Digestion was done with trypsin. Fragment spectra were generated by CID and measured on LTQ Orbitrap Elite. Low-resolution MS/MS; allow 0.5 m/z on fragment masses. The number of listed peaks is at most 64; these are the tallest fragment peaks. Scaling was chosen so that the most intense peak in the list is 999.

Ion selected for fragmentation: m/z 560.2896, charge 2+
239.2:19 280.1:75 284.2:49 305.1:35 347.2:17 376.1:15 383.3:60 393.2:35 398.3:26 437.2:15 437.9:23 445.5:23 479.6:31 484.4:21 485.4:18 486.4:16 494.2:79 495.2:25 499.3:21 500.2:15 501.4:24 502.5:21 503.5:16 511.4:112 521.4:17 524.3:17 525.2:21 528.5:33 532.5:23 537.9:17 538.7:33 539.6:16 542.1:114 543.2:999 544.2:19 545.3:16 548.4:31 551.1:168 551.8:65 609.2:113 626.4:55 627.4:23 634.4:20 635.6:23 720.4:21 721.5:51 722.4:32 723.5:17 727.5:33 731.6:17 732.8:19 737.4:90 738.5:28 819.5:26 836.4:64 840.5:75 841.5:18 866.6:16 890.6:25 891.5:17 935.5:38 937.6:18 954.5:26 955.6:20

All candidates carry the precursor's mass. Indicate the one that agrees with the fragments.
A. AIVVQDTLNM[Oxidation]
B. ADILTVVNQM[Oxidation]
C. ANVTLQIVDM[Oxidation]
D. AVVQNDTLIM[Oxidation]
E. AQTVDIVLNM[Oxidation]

A.

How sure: almost certain, 99%
Annotated peaks: 551.1 precursor-H2O^2; 609.2 y5; 511.4 b5; 737.4 y6; 494.2 y4; 840.5 b8; 280.1 y2; 836.4 y7; 383.3 b4; 626.4 b6; 284.2 b3; 935.5 y8; 393.2 y3; 727.5 b7; 738.5 y6 iso1; 819.5 y7-NH3; 954.5 b9; 495.2 y4 iso1; 627.4 b6 iso1; 720.4 y6-NH3; 955.6 b9 iso1; 841.5 b8 iso1